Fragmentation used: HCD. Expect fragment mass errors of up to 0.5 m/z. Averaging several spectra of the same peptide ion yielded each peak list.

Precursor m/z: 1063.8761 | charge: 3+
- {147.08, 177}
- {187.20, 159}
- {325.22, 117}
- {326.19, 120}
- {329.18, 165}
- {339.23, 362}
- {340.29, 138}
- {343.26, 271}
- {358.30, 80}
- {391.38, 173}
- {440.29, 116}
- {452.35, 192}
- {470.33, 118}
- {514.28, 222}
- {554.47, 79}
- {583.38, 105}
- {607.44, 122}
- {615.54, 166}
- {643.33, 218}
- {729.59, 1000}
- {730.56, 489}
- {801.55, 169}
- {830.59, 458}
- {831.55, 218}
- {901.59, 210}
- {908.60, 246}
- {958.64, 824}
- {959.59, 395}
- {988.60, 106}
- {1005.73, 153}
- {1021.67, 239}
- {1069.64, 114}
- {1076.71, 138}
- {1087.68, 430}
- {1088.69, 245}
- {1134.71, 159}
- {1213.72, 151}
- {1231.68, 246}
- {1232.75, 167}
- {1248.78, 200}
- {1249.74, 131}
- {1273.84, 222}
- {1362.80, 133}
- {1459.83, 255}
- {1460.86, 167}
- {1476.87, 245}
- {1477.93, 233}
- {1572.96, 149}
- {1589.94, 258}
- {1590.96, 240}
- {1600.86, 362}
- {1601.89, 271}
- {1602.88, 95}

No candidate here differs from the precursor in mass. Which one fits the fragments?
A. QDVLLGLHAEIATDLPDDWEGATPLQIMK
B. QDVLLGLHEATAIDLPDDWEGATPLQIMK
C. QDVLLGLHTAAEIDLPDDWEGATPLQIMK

B (QDVLLGLHEATAIDLPDDWEGATPLQIMK). Ion matches (b and y): 13 for A, 15 for B and 13 for C.

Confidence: 0.99
Assignments:
| m/z | ion |
|---|---|
| 729.59 | y6 |
| 958.64 | y9 |
| 730.56 | y6 isotope |
| 830.59 | y7 |
| 1087.68 | y10 |
| 959.59 | y9 isotope |
| 1600.86 | y14 |
| 1601.89 | y14 isotope |
| 343.26 | b3 |
| 1589.94 | b15 |
| 1459.83 | b14-NH3 |
| 1476.87 | b14 |
| 1088.69 | y10 isotope |
| 1590.96 | b15 isotope |
| 1021.67 | y28+++ |
| 1477.93 | b14 isotope |
| 1273.84 | y11 |
| 831.55 | y7 isotope |
| 901.59 | y8 |
| 1248.78 | b12 |
| 147.08 | y1 |
| 391.38 | y3 |
| 1460.86 | b14-NH3 isotope |
| 615.54 | y5-NH3 |
| 1005.73 | b9 |
| 1572.96 | b15-NH3 |
| 1076.71 | b10 |
| 1249.74 | b12 isotope |
| 326.19 | b3-NH3 |
| 325.22 | b3-H2O |
| 1069.64 | y10-H2O |
| 988.60 | b9-NH3 |